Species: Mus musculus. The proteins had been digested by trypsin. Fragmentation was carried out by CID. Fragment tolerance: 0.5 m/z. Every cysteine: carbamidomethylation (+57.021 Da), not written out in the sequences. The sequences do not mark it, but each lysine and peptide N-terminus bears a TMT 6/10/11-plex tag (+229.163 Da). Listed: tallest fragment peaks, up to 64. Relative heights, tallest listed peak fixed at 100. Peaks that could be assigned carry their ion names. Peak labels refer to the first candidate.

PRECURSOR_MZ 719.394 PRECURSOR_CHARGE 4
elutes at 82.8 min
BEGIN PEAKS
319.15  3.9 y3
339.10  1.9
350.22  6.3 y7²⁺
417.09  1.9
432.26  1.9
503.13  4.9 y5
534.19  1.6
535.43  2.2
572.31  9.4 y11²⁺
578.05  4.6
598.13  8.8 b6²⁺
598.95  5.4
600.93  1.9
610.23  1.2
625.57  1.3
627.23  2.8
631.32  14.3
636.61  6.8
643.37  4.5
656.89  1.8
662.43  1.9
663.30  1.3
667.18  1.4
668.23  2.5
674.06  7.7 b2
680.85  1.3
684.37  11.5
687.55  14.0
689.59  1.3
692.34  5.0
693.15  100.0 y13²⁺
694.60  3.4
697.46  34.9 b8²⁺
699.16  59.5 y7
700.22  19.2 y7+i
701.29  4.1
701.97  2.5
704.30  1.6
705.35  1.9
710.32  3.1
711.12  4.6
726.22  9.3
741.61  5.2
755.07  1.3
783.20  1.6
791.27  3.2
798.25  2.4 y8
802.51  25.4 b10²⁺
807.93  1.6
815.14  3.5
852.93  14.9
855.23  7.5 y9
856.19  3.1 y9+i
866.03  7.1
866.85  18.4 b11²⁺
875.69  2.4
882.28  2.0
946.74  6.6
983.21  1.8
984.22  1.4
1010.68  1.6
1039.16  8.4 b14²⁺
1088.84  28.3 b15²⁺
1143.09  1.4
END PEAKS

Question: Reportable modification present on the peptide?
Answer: No reportable modification.

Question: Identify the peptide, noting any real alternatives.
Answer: KSEYTQPTPIQCQGVPVALSGR
Posterior probability: 0.99

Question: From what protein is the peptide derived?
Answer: ATP-dependent RNA helicase DDX42 (Ddx42, Q810A7), residues 270 to 291.